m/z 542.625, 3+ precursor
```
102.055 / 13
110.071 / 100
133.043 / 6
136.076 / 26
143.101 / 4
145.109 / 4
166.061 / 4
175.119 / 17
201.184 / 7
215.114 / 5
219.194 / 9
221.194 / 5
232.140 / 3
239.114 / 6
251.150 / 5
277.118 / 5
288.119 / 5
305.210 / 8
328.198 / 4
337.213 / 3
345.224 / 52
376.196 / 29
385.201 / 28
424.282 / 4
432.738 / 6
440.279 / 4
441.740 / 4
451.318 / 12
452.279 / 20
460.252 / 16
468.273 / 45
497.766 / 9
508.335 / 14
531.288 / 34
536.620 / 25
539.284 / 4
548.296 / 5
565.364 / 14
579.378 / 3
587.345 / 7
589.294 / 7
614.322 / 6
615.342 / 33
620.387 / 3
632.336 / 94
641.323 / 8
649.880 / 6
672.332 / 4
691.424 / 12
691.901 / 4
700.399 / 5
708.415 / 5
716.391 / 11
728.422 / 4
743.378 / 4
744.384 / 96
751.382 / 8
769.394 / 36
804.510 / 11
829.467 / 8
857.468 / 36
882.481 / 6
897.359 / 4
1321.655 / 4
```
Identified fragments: 175.12 = y1 +R, 232.14 = y2 +G, 345.22 = y3 +L, 460.25 = y4 +D, 531.29 = y5 +A, 632.34 = y6 +T, 769.39 = y7 +H, 385.20 = y7(2+), 882.48 = y8 +I, 441.74 = y8(2+), 468.27 = b1 +(+304.21)-Y, 615.34 = b2 +F, 744.38 = b3 +E, 857.47 = b4 +I, 497.77 = b5(2+) +H, 548.30 = b6(2+) +T, 641.32 = b8(2+) +AD, 215.11 = y2-NH3, 328.20 = y3-NH3, 614.32 = y6-H2O, 751.38 = y7-H2O, 376.20 = y7-H2O(2+), 432.74 = y8-H2O(2+), 539.28 = b6-H2O(2+), 440.28 = a1, 587.35 = a2, 716.39 = a3, 536.62 = precursor-H2O(3+), 239.11 = int(HT), 251.15 = int(IH), 277.12 = int(FE), 288.12 = int(TAD), 102.06 = imm E, 110.07 = imm H, 136.08 = imm Y, 305.21 = tag ion
Putative peptide: (+304.21)-YFEIHTADLGR - very strong
Modifications: an iTRAQ 8-plex tag on the N-terminus
Formula: C67[13C]7H112N19[15N]O21
Monoisotopic mass: 1624.8516 Da
Bond coverage: 10 of 10
Protein match: Annexin (PHATR_44109, B5Y5D4)
Position in protein: 137-147
Protein's organism: Phaeodactylum tricornutum

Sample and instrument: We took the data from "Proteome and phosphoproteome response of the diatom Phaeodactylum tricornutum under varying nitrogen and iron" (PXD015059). The sample was prepared from Phaeodactylum tricornutum. The sample: material: cells. The enzyme used for digestion was trypsin. Acquisition was done on LTQ Orbitrap Velos.